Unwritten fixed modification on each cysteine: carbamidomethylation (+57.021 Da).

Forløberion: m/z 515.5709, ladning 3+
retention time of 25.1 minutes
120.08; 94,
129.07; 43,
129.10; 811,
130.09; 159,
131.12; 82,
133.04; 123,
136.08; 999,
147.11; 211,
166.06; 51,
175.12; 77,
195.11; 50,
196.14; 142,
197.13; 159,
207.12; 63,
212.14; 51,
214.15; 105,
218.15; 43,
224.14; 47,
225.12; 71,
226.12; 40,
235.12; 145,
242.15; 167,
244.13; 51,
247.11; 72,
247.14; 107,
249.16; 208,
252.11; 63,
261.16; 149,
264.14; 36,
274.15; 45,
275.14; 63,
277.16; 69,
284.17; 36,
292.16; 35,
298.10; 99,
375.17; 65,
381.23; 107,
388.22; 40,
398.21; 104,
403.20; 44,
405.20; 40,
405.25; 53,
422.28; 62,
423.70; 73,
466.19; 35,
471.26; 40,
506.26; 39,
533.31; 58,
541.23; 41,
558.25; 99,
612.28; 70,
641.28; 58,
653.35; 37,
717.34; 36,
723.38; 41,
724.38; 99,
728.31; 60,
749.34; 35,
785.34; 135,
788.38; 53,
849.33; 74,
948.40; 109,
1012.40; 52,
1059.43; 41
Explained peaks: y1 = 147.11, y2 = 261.16, y3 = 398.21, y4 = 558.25, y7 = 849.33, y8 = 1012.40, b2 = 292.16, b3 = 405.25, b4 = 533.31, y1-H2O = 129.10, y1-NH3 = 130.09, y2-NH3 = 244.13, y5-CH4SO = 641.28, y6-CH4SO = 728.31, y7-CH4SO = 785.34, y8-CH4SO = 948.40, b2-H2O = 274.15, b2-NH3 = 275.14, b3-NH3 = 388.22, imm C(cam) = 133.04, imm Y = 136.08
Candidates, best first: {"KYLQYGSM[Oxidation]CHNK": "secure"}
Modified residues: oxidation on M8 | Molecular formula: C66H101N19O20S2 | Theoretical neutral mass: 1543.6912 Da | Precursor mass error: -0.2 ppm | Intensity explained: 53% | Bond coverage: 8 of 11 | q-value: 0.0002 | Precursor neutral mass: 1543.691 Da | Order taken from the database: K1-Y2, G6-M8

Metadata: Digestion was done with trypsin. The spectra were recorded on Q Exactive.